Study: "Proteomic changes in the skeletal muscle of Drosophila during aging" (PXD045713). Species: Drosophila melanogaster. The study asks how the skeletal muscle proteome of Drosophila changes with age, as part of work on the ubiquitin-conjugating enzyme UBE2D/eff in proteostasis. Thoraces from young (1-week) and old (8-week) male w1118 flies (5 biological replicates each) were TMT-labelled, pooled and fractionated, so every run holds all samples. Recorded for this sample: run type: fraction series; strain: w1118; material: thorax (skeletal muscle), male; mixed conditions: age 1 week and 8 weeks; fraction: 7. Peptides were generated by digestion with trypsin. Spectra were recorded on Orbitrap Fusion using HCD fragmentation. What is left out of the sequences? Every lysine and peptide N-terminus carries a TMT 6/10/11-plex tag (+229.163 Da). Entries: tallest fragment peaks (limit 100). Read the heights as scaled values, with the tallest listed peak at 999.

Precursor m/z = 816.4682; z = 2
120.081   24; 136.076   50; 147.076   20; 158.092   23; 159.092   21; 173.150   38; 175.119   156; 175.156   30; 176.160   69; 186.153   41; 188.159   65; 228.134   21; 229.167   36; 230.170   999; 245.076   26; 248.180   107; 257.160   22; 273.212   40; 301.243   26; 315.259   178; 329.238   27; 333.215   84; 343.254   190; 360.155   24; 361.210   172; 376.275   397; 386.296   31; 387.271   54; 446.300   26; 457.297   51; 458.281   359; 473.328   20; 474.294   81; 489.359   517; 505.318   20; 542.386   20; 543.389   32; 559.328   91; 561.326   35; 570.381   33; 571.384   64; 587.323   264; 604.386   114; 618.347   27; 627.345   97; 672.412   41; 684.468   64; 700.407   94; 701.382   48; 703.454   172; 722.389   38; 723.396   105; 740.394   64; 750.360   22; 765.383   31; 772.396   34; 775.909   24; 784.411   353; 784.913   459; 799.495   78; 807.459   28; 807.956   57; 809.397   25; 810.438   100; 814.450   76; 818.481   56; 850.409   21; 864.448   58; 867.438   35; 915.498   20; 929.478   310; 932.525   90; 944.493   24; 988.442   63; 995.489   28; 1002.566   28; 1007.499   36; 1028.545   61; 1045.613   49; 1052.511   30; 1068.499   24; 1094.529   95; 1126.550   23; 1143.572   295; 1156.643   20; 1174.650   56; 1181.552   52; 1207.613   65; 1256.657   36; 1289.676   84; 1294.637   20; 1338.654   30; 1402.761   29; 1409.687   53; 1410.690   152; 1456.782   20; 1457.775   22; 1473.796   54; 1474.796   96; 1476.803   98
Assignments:
* 376.275 = y1
* 489.359 = y2
* 604.386 = y3
* 703.454 = y4
* 818.481 = y5
* 932.525 = y6
* 1045.613 = y7
* 1174.650 = y8
* 1289.676 = y9
* 343.254 = b1
* 458.281 = b2
* 587.323 = b3
* 700.407 = b4
* 814.450 = b5
* 929.478 = b6
* 1028.545 = b7
* 1143.572 = b8
* 1256.657 = b9
* 915.498 = y6-NH3
* 1156.643 = y8-H2O
* 1126.550 = b8-NH3
* 315.259 = a1
* 559.328 = a3
* 672.412 = a4
* 807.459 = parent-H2O++
* 807.956 = parent-NH3++
* 228.134 = LN internal
* 245.076 = DE internal
* 230.170 = cleaved tag
Interpretation: IDELNDVDLK
How sure: 0.99
Mods: only the fixed ones
Molecular formula: C66[13C]8H124N14[15N]2O24
Precursor mass error: +2.1 ppm
Cleavages seen: 9 of 9
Order taken from the database: none
Looks chimeric with: MISGM(ox)YMGELVR/2 at m/z 816.41, with y1 175.119, y3 387.271, b2 474.294, b3 561.326, b4 618.347, b5 765.383, y7 867.438